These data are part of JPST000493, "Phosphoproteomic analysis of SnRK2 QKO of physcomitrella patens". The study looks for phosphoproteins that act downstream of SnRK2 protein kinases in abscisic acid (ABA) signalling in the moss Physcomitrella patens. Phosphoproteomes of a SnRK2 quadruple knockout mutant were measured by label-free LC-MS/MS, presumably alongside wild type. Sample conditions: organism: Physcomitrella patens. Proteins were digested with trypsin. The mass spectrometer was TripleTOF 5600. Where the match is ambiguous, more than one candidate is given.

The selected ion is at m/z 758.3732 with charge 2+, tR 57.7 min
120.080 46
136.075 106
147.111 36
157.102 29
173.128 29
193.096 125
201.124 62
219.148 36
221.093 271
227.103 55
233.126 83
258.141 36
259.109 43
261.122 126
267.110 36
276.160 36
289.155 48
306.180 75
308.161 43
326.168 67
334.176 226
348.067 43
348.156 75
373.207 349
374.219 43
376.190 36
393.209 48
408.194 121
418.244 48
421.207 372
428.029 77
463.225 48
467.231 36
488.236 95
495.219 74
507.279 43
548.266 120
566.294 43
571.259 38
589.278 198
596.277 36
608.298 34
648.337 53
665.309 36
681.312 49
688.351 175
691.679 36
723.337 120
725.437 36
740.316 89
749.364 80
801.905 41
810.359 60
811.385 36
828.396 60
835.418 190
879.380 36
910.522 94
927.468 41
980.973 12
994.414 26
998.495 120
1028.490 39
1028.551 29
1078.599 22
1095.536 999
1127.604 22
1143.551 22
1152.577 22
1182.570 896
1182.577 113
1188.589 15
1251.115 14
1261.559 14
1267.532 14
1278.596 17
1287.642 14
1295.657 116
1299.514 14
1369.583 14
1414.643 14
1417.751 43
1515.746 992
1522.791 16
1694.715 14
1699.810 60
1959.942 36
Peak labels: 147.111 y1 +K; 276.160 y2 +E; 373.207 y3 +P; 488.236 y4 +D; 589.278 y5 +T; 688.351 y6 +V; 835.418 y7 +F; 998.495 y8 +Y; 1095.536 y9 +P; 548.266 y9^2+; 1182.570 y10 +S; 1295.657 y11 +I; 648.337 y11^2+; 221.093 b2 +GY; 334.176 b3 +I; 421.207 b4 +S; 681.312 b6 +PY; 828.396 b7 +F; 927.468 b8 +V; 1028.490 b9 +T; 1143.551 b10 +D; 258.141 y2-H2O; 193.096 a2; 306.180 a3; 749.364 precursor-H2O^2+; 1515.746 precursor; 173.128 int. IS-CO; 201.124 int. IS; 227.103 int. PE; 261.122 int. PY; 348.156 int. SPY; 408.194 int. PYF; 723.337 int. PYFVTD; 120.080 F immonium; 136.075 Y immonium
Ranking:
1. GYISPYFVTDPEK - very strong
Formula: C72H102N14O22
Monoisotopic mass: 1514.7293 Da
Explained intensity: 76%
Backbone bonds with an ion: 11 of 12
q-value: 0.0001